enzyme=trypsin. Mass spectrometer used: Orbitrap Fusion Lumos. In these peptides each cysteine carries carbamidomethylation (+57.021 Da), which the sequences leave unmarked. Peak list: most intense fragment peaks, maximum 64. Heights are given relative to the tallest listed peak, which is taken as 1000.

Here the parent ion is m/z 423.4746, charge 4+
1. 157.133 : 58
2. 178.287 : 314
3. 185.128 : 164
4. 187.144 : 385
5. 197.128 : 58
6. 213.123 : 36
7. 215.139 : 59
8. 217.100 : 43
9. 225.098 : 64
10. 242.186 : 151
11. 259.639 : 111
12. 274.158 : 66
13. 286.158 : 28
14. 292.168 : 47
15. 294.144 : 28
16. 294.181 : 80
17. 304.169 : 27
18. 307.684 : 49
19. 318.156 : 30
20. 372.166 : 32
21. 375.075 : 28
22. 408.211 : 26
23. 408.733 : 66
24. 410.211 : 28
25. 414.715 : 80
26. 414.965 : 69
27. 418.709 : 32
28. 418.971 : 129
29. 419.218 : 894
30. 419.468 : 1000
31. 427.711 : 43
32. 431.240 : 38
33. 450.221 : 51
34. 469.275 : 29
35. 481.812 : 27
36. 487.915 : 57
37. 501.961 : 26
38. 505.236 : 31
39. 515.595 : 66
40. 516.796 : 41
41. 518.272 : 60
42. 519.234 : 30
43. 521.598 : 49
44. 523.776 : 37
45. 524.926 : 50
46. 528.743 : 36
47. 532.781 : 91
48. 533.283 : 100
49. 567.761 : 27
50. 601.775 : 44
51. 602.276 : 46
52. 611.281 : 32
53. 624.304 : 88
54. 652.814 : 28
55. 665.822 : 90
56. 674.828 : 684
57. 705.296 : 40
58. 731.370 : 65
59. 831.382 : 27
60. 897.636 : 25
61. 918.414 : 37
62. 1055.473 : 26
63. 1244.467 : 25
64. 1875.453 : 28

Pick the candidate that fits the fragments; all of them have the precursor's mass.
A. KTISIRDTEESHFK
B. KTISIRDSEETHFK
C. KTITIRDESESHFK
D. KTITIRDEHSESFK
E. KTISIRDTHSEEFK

KTITIRDESESHFK, listed as C. Matched b and y fragment ions: 10 for A, 8 for B, 12 for C, 9 for D and 7 for E.

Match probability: 99%
Assignments: b(2)-NH3 213.123; y(4) 2+ 259.639; y(2) 294.181; internal SHF 372.166; p-H2O 4+ 418.971; p-NH3 4+ 419.218; p-NH3 4+ 13C 419.468; y(3) 431.240; y(11) 3+ 450.221; y(12) 3+ 487.915; b(13) 3+ 515.595; y(4) 518.272; y(13) 3+ 521.598; y(9) 2+ 567.761; y(10) 2+ 624.304; y(11)-H2O 2+ 665.822; y(11) 2+ 674.828; y(12) 2+ 731.370